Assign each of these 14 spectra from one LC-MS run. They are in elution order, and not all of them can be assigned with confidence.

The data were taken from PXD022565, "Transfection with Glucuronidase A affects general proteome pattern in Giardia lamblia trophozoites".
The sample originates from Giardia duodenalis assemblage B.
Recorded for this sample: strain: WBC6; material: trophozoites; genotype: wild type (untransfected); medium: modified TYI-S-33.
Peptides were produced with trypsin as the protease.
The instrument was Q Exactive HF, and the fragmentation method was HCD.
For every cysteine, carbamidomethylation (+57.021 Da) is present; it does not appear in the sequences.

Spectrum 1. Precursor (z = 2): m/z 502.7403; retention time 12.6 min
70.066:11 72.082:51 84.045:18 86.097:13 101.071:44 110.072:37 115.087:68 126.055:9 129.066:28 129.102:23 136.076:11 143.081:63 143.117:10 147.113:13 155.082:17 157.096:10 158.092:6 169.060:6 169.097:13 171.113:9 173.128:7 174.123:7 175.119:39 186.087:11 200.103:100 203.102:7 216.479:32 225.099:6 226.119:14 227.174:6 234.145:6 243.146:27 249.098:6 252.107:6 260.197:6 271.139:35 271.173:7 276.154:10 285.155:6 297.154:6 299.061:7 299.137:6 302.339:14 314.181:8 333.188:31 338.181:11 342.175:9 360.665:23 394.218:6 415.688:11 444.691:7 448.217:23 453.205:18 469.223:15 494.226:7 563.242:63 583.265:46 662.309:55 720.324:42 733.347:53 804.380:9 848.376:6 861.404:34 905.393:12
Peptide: VGQHNMYR
Certainty: 99%
Elemental formula: C42H65N15O12S
Intensity explained: 34%
Cleavages seen: 7 of 7
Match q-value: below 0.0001
Stretches of unproven order: none
Annotated peaks: 72.082 imm(V); 84.045 imm(Q-NH3); 101.071 imm(Q); 110.072 imm(H); 129.102 a2; 136.076 imm(Y); 157.096 b2; 158.092 y1-NH3; 175.119 y1; 285.155 b3; 338.181 y2; 360.665 y5²⁺; 415.688 b7²⁺; 444.691 y7-NH3²⁺; 453.205 y7²⁺; 469.223 y3; 494.226 prec-NH3²⁺; 583.265 y4; 720.324 y5; 848.376 y6; 905.393 y7

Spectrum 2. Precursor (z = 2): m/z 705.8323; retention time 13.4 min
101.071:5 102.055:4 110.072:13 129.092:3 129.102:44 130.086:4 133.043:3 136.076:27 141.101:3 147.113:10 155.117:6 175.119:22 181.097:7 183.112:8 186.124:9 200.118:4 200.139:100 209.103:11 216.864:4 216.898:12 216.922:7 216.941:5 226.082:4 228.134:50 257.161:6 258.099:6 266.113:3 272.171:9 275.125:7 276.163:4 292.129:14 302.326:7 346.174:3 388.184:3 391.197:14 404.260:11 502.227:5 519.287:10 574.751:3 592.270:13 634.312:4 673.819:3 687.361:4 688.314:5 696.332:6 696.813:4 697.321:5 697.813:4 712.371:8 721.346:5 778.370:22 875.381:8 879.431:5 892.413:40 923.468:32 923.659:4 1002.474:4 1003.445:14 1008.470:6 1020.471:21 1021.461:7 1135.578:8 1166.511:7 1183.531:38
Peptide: NIYQNGSDDTKR
Certainty: 99%
Elemental formula: C57H91N19O23
Intensity explained: 58%
Cleavages seen: 9 of 11
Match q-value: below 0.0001
Stretches of unproven order: N1-I2, T10-K11
Annotated peaks: 101.071 imm(Q); 136.076 imm(Y); 175.119 y1; 200.139 a2; 228.134 b2; 292.129 internal YQ; 391.197 b3; 404.260 y3; 502.227 b4-NH3; 519.287 y4; 592.270 y10²⁺; 634.312 y5; 697.321 prec-NH3²⁺; 721.346 y6; 778.370 y7; 875.381 y8-NH3; 892.413 y8; 1003.445 y9-NH3; 1020.471 y9; 1166.511 y10-NH3; 1183.531 y10

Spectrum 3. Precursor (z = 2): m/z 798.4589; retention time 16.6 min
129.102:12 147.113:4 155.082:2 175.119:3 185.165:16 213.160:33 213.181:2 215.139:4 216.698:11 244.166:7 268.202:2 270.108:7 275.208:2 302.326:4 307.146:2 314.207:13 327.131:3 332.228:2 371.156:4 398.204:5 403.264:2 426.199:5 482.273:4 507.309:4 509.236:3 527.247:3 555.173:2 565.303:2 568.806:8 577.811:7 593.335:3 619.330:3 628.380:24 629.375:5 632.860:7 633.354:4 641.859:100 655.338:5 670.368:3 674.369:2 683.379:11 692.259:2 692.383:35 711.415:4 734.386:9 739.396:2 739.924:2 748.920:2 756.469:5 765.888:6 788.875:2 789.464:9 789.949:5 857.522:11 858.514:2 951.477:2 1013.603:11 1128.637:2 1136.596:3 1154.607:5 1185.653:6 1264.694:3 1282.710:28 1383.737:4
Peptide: VITPGDGVTKPQAGKK
Certainty: 50%
Close rivals: VLTPGDGVTKPQAGKK, probability 50%
Annotated peaks, taking the likeliest candidate: 129.102 y1-H2O; 147.113 y1; 155.082 internal PG; 185.165 a2; 213.160 b2; 215.139 internal IT; 270.108 internal PGD; 275.208 y2; 314.207 b3; 327.131 internal PGDG; 332.228 y3; 371.156 internal TPGD; 403.264 y4; 426.199 internal PGDGV; 482.273 internal PQAGK; 507.309 y10²⁺; 527.247 internal PGDGVT; 565.303 b6-H2O; 593.335 y12²⁺; 628.380 y6; 632.860 b13²⁺; 633.354 y13-NH3²⁺; 641.859 y13²⁺; 683.379 y14-H2O²⁺; 692.383 y14²⁺; 739.396 b8; 739.924 y15-H2O²⁺; 748.920 y15²⁺; 756.469 y7; 789.464 prec-H2O²⁺; 789.949 prec-NH3²⁺; 857.522 y8; 1013.603 y10; 1128.637 y11; 1185.653 y12; 1264.694 b13; 1282.710 y13; 1383.737 y14

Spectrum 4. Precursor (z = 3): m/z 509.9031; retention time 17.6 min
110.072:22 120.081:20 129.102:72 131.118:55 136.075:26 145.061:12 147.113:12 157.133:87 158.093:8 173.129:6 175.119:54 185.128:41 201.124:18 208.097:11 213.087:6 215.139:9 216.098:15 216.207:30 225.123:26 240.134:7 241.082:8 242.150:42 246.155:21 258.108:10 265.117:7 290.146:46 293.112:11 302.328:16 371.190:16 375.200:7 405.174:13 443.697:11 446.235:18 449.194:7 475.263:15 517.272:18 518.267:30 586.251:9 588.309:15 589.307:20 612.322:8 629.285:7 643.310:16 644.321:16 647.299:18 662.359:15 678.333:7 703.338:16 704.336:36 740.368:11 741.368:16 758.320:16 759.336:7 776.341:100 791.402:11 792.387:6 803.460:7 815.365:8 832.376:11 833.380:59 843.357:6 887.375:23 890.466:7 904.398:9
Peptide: SGAVEQLQEHCNR
Certainty: 90%
Elemental formula: C60H98N22O23S
Intensity explained: 10%
Cleavages seen: 6 of 12
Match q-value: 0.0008
Stretches of unproven order: S1-G2, V4-L7, Q8-E9, C11-N12
Annotated peaks: 110.072 imm(H); 145.061 b2; 158.093 y1-NH3; 175.119 y1; 216.098 b3; 449.194 y3; 586.251 y4; 843.357 y6
Probable co-eluting peptide: LQEELDDR (2+), giving 242.150 b2; 290.146 y2; 371.190 b3; 405.174 y3; 647.299 y5; 776.341 y6; 904.398 y7

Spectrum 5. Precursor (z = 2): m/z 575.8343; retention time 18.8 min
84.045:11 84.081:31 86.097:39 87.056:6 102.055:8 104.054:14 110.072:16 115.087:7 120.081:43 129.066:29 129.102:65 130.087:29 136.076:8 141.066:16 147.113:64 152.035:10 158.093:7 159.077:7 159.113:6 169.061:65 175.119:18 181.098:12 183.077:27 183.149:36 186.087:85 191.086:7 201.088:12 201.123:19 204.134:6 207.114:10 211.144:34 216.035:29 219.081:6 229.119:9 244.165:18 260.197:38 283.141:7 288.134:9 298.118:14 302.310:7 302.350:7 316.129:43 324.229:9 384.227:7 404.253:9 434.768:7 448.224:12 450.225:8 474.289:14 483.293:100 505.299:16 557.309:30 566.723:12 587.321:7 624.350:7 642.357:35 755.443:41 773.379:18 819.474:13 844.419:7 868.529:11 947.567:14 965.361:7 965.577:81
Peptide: GQPLLHTGTVK
Certainty: 99%
Elemental formula: C51H87N15O15
Intensity explained: 63%
Cleavages seen: 7 of 10
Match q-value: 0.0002
Stretches of unproven order: G1-Q2, G8-V10
Annotated peaks: 84.045 imm(Q-NH3); 84.081 imm(K-NH3); 86.097 imm(L/I); 110.072 imm(H); 129.102 y1-H2O; 130.087 y1-NH3; 141.066 internal TG-H2O; 147.113 y1; 158.093 a2; 159.077 internal TG; 169.061 b2-NH3; 183.149 internal PL-CO; 186.087 b2; 201.123 internal TV; 211.144 internal PL; 283.141 b3; 324.229 internal PLL; 404.253 y4; 434.768 y8²⁺; 474.289 y9-H2O²⁺; 483.293 y9²⁺; 505.299 y5; 624.350 y6-H2O; 642.357 y6; 755.443 y7; 868.529 y8; 947.567 y9-H2O; 965.577 y9

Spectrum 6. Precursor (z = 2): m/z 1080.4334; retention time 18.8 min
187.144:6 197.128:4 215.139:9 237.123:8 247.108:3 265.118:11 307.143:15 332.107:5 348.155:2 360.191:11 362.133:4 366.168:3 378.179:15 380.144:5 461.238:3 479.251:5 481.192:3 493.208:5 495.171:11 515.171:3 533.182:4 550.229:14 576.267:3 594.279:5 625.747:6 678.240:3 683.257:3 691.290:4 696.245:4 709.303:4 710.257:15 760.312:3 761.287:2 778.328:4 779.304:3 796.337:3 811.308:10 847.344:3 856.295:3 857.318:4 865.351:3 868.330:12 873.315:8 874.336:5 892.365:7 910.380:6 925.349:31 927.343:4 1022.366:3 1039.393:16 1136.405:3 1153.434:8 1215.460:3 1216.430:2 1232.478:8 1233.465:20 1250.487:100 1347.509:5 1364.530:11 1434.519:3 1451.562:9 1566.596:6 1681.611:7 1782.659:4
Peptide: LTYTDDSNPNNGGTCGDACK
Certainty: 99%
Elemental formula: C84H130N26O37S2
Intensity explained: 87%
Cleavages seen: 16 of 19
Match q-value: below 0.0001
Stretches of unproven order: L1-T2, Y3-T4, C19-K20
Annotated peaks: 187.144 a2; 197.128 b2-H2O; 215.139 b2; 237.123 internal TY-CO; 247.108 internal TY-H2O; 265.118 internal TY; 307.143 y2; 332.107 internal TDD; 348.155 internal TYT-H2O; 360.191 b3-H2O; 362.133 internal YTD-H2O; 366.168 internal TYT; 378.179 y3; 380.144 internal YTD; 461.238 b4-H2O; 479.251 b4; 481.192 internal TYTD; 493.208 y4; 495.171 internal YTDD; 550.229 y5; 576.267 b5-H2O; 594.279 b5; 625.747 y12²⁺; 691.290 b6-H2O; 709.303 b6; 710.257 y6; 778.328 b7-H2O; 796.337 b7; 811.308 y7; 868.330 y8; 892.365 b8-H2O; 910.380 b8; 925.349 y9; 1022.366 y10-NH3; 1039.393 y10; 1136.405 y11-NH3; 1153.434 y11; 1232.478 y12-H2O; 1233.465 y12-NH3; 1250.487 y12; 1347.509 y13-NH3; 1364.530 y13; 1451.562 y14; 1566.596 y15; 1681.611 y16

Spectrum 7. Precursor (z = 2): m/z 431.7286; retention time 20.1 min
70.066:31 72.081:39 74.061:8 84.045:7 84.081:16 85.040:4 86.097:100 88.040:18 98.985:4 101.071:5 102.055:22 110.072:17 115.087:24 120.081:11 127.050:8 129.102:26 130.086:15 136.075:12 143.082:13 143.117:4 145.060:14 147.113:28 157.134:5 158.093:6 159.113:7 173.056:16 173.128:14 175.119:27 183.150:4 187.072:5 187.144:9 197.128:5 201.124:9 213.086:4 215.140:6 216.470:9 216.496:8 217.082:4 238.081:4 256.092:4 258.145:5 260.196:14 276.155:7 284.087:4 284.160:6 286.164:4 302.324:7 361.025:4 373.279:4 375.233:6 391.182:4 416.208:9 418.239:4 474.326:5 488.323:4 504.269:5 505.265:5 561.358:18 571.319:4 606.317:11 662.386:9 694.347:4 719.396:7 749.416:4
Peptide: DGESTLLK
Certainty: 99%
Elemental formula: C36H63N9O15
Intensity explained: 44%
Cleavages seen: 6 of 7
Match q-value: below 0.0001
Stretches of unproven order: D1-G2
Annotated peaks: 74.061 imm(T); 84.045 imm(E-H2O); 84.081 imm(K-NH3); 86.097 imm(L/I); 88.040 a1; 102.055 imm(E); 129.102 y1-H2O; 130.086 y1-NH3; 145.060 a2; 147.113 y1; 173.056 b2; 260.196 y2; 284.087 b3-H2O; 373.279 y3; 474.326 y4; 561.358 y5

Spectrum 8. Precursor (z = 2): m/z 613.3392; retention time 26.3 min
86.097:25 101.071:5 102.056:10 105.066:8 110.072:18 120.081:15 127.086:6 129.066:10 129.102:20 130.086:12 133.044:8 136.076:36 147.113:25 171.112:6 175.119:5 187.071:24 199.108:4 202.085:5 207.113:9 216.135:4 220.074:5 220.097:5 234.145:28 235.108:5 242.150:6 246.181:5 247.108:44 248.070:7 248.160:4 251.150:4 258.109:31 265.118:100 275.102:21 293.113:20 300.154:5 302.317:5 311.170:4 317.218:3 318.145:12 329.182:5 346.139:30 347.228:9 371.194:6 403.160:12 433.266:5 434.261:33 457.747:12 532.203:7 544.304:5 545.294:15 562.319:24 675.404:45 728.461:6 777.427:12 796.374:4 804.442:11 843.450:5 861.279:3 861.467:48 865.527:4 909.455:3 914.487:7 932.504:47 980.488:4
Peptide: CSLHGQLLAVK
Certainty: 90%
Elemental formula: C53H92N16O15S
Intensity explained: 17%
Cleavages seen: 7 of 10
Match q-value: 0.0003
Stretches of unproven order: C1-S2, G5-L7
Annotated peaks: 86.097 imm(L/I); 101.071 imm(Q); 110.072 imm(H); 129.102 y1-H2O; 130.086 y1-NH3; 133.044 a1; 147.113 y1; 220.074 a2; 246.181 y2; 248.070 b2; 317.218 y3; 433.266 y8²⁺; 728.461 y7; 796.374 b7; 865.527 y8; 909.455 b8; 980.488 b9
Probable co-eluting peptide: EYAGEIQSLSK (2+), giving 234.145 y2; 293.113 b2; 347.228 y3; 434.261 y4; 562.319 y5; 675.404 y6; 804.442 y7; 861.467 y8; 932.504 y9

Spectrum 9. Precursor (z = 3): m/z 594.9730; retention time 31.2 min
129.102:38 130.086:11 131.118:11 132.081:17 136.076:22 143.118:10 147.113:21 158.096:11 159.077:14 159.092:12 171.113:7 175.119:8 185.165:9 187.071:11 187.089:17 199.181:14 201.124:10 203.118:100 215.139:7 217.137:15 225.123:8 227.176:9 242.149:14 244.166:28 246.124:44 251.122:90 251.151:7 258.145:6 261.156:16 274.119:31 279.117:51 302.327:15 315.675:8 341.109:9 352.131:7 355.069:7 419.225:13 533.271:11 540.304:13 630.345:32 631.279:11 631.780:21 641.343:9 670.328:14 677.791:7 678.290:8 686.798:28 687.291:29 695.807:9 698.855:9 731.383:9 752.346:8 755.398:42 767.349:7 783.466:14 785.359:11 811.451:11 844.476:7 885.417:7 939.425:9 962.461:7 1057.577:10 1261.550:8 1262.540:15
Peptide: SWLDSHGGVLTPEKEK
Certainty: 99%
Elemental formula: C79H123N21O26
Intensity explained: 28%
Cleavages seen: 8 of 15
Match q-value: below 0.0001
Stretches of unproven order: S1-W2, S5-H6, G7-V9, P12-E15
Annotated peaks: 129.102 y1-H2O; 130.086 y1-NH3; 147.113 y1; 159.092 imm(W); 246.124 a2; 258.145 y2-H2O; 274.119 b2; 315.675 y5²⁺; 630.345 y5; 641.343 y12²⁺; 698.855 y13²⁺; 731.383 y6; 755.398 y14²⁺; 844.476 y7; 939.425 b9; 1057.577 y10
Probable co-eluting peptide: FMIQGGDFTNHNGTGGK (3+), giving 261.156 y3; 279.117 b2; 419.225 y5; 533.271 y6; 670.328 y7; 885.417 y9; 1261.550 y13

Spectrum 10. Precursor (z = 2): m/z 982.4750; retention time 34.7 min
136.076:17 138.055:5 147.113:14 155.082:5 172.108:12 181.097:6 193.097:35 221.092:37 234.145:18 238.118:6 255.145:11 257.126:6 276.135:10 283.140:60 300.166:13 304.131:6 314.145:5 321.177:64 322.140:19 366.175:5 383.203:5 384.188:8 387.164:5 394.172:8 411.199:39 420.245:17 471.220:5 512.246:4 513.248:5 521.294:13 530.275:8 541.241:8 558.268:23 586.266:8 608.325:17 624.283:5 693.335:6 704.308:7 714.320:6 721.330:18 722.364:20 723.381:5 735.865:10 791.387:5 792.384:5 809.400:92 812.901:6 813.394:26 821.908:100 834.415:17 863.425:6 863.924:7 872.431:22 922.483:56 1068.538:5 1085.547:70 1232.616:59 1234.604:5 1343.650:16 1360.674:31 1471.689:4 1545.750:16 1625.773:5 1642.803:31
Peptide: GYTPGQQFYISNSTVSSK
Certainty: 99%
Elemental formula: C87H130N22O30
Intensity explained: 86%
Cleavages seen: 15 of 17
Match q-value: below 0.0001
Stretches of unproven order: G1-Y2, G5-Q6
Annotated peaks: 136.076 imm(Y); 147.113 y1; 155.082 internal PG; 193.097 a2; 221.092 b2; 234.145 y2; 257.126 internal QQ; 276.135 internal QF; 283.140 internal PGQ; 304.131 b3-H2O; 314.145 internal GQQ; 321.177 y3; 322.140 b3; 384.188 internal TPGQ; 411.199 internal PGQQ; 420.245 y4; 521.294 y5; 558.268 internal PGQQF; 586.266 b6-H2O; 608.325 y6; 714.320 b7-H2O; 721.330 internal PGQQFY; 722.364 y7; 735.865 y13-H2O²⁺; 791.387 y8-H2O; 792.384 y8-H2O+i; 809.400 y8; 812.901 y15-H2O²⁺; 813.394 y15-NH3²⁺; 821.908 y15²⁺; 863.425 y16-H2O²⁺; 863.924 y16-NH3²⁺; 872.431 y16²⁺; 922.483 y9; 1085.547 y10; 1232.616 y11; 1343.650 y12-NH3; 1360.674 y12; 1545.750 y14; 1625.773 b15-H2O; 1642.803 y15

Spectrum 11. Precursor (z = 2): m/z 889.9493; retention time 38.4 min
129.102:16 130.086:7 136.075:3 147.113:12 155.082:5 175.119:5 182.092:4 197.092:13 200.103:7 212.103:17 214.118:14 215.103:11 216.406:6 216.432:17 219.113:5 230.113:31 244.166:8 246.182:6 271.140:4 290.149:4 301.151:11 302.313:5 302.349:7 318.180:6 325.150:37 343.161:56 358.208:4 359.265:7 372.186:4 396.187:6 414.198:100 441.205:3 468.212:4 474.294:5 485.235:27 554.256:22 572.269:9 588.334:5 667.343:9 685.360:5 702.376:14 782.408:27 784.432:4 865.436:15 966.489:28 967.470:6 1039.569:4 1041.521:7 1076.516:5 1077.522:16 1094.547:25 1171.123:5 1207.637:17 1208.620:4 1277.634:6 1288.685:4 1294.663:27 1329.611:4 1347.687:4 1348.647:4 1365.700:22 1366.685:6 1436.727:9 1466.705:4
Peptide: [Acetyl]-ATQAASLQTYNNDLVK
Certainty: 99%
Elemental formula: C76H123N21O28
Intensity explained: 77%
Cleavages seen: 14 of 15
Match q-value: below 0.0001
Stretches of unproven order: A1-T2
Annotated peaks: 129.102 y1-H2O; 130.086 y1-NH3; 136.075 imm(Y); 147.113 y1; 197.092 b2-H2O; 200.103 internal QA; 212.103 internal TQ-H2O; 215.103 b2; 230.113 internal TQ; 246.182 y2; 271.140 internal QAA; 301.151 internal TQA; 325.150 b3-H2O; 343.161 b3; 359.265 y3; 372.186 internal TQAA; 396.187 b4-H2O; 414.198 b4; 468.212 b5-NH3; 474.294 y4; 485.235 b5; 554.256 b6-H2O; 572.269 b6; 588.334 y5; 667.343 b7-H2O; 702.376 y6; 865.436 y7; 966.489 y8; 1077.522 b10; 1094.547 y9; 1207.637 y10; 1277.634 y11-NH3; 1294.663 y11; 1347.687 y12-H2O; 1365.700 y12; 1436.727 y13

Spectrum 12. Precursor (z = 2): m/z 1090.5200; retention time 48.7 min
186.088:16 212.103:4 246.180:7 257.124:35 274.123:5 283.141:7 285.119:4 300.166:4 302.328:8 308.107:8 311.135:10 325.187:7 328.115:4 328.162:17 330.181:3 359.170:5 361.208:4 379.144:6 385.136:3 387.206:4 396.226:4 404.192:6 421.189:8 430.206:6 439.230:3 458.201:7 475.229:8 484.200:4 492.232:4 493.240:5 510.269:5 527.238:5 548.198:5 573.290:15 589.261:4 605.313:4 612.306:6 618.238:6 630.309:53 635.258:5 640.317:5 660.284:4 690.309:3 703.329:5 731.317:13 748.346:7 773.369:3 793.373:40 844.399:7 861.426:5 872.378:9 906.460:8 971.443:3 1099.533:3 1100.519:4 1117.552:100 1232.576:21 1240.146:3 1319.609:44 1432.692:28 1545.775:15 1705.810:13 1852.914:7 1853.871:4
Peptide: ANAAFCLLSDPNIYGPDDVK
Certainty: 99%
Elemental formula: C96H146N24O32S
Intensity explained: 82%
Cleavages seen: 15 of 19
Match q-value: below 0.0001
Stretches of unproven order: A1-N2, P11-N12, P16-D17, V19-K20
Annotated peaks: 186.088 b2; 212.103 internal PN; 246.180 y2; 257.124 b3; 274.123 internal CL; 300.166 a4; 308.107 internal FC; 311.135 b4-NH3; 325.187 internal PNI; 328.115 internal PDD; 328.162 b4; 361.208 y3; 379.144 internal AFC; 385.136 internal GPDD; 387.206 internal CLL; 404.192 internal NAAF; 421.189 internal FCL; 458.201 b5-NH3; 475.229 b5; 573.290 y5; 612.306 y6-H2O; 618.238 b6-NH3; 630.309 y6; 635.258 b6; 731.317 b7-NH3; 748.346 b7; 793.373 y7; 844.399 b8-NH3; 861.426 b8; 906.460 y8; 1099.533 y10-H2O; 1100.519 y10-NH3; 1117.552 y10; 1232.576 y11; 1319.609 y12; 1432.692 y13; 1545.775 y14; 1705.810 y15

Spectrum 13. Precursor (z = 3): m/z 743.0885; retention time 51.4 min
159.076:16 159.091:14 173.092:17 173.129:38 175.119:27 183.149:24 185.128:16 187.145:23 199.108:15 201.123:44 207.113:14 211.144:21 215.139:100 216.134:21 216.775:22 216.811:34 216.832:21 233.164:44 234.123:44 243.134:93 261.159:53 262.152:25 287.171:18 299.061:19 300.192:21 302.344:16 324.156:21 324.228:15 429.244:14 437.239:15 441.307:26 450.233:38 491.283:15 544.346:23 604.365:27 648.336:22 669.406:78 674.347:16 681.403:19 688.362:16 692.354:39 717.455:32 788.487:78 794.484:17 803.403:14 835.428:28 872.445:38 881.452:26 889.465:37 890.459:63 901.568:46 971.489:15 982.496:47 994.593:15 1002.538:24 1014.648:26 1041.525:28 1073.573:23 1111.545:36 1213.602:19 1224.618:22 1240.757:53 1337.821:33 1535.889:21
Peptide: LETGKYPTPPELLAIIESKK
Certainty: 99%
Elemental formula: C103H171N23O31
Intensity explained: 49%
Cleavages seen: 10 of 19
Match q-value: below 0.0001
Stretches of unproven order: L1-E2, T3-Y6, P7-T8, P10-E11, E17-K20
Annotated peaks: 159.076 internal TG; 185.128 internal LA; 199.108 internal PT; 215.139 a2; 216.134 internal SK; 243.134 b2; 287.171 internal TGK; 324.156 internal PPE; 437.239 internal PPEL; 450.233 internal TGKY; 491.283 y4; 604.365 y5; 669.406 y12²⁺; 674.347 b6-H2O; 692.354 b6; 717.455 y6; 788.487 y7; 872.445 b8-H2O; 890.459 b8; 901.568 y8; 1014.648 y9; 1213.602 b11; 1240.757 y11; 1337.821 y12; 1535.889 y14

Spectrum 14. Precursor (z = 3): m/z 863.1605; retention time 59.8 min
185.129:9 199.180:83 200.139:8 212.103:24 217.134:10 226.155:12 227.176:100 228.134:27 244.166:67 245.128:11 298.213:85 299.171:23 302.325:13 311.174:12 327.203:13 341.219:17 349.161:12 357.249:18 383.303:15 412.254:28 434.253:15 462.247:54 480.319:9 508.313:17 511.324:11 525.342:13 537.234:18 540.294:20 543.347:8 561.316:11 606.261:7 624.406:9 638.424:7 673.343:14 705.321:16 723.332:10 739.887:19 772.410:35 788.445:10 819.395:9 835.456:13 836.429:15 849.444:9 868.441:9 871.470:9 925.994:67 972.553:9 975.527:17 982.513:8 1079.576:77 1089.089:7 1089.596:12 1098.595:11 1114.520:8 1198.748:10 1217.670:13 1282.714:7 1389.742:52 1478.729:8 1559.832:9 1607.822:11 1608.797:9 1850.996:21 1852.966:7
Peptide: LLAINLVPGHGLPNVPFYESVLPK
Certainty: 99%
Elemental formula: C124H195N29O31
Intensity explained: 74%
Cleavages seen: 14 of 23
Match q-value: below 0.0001
Stretches of unproven order: P8-H10, G11-L12, P13-V15, Y18-E19, S20-V21, P23-K24
Annotated peaks: 185.129 internal LA; 199.180 a2; 200.139 internal IN-CO; 212.103 internal PN; 217.134 internal PF-CO; 226.155 y2-H2O; 227.176 b2; 228.134 internal IN; 244.166 y2; 245.128 internal PF; 298.213 b3; 299.171 internal AIN; 327.203 internal NLV; 341.219 internal INL; 349.161 internal PGHG; 357.249 y3; 412.254 internal LAIN; 462.247 internal PGHGL; 508.313 b5-NH3; 525.342 b5; 537.234 internal PFYE; 540.294 y9²⁺; 543.347 y5; 638.424 b6; 723.332 internal PFYESV; 835.456 y7; 925.994 y17²⁺; 975.527 y18²⁺; 982.513 y8; 1079.576 y9; 1089.089 y20²⁺; 1089.596 y20²⁺+i; 1389.742 y12; 1559.832 y14; 1850.996 y17